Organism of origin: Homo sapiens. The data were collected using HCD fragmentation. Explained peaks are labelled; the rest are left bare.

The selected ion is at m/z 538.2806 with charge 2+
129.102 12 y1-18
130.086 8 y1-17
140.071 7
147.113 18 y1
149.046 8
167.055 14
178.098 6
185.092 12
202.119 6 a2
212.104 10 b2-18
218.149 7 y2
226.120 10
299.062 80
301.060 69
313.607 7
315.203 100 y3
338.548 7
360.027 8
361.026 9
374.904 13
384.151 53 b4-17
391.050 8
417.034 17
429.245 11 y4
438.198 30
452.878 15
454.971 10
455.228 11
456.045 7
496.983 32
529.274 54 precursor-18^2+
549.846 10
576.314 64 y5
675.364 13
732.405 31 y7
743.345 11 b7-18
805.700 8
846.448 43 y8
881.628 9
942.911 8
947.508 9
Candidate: QTNGVFNPAK
Conf.: confident, 99%
Modified residues: none | Matched intensity: 50% | Bond coverage: 7 of 9 | From protein: E3 ubiquitin-protein ligase RNF113A (RNF113A, O15541) | Order not shown by the fragments: Q1-T2, G4-V5